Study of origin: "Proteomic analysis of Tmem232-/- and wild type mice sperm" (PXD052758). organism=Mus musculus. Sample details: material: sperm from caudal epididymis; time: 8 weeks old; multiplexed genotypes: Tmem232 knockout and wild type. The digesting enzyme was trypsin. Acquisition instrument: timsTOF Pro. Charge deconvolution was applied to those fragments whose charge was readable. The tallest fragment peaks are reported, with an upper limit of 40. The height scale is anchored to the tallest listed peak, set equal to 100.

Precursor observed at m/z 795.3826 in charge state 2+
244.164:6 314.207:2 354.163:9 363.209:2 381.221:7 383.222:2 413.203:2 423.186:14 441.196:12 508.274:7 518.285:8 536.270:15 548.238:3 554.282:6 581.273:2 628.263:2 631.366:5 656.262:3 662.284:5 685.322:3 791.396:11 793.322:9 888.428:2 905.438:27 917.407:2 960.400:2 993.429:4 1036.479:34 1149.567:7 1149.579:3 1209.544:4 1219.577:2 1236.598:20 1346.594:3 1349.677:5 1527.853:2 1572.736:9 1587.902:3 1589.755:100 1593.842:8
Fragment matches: y(2) = 244.164 | internal ISI = 314.207 | b(3) = 354.163 | y(3) = 381.221 | a(4) = 413.203 | b(4)-H2O = 423.186 | b(4) = 441.196 | y(4) = 518.285 | b(5)-H2O = 536.270 | internal C[+57.0215]LHH = 548.238 | b(5) = 554.282 | y(5) = 631.366 | b(6) = 685.322 | y(6) = 791.396 | y(7) = 905.438 | y(8) = 1036.479 | y(9) = 1149.567 | b(10) = 1209.544 | y(10)-NH3 = 1219.577 | y(10) = 1236.598 | b(11) = 1346.594 | y(11) = 1349.677 | precursor = 1589.755
Rank 1: [-17.0265]-QEISIMNC[+57.0215]LHHPK
Confidence in the match: 0.99
PTMs: cyclisation to pyroglutamate on the N-terminus and carbamidomethylation on C8; Mass error: +1.0 ppm; Bonds covered: 10 of 12; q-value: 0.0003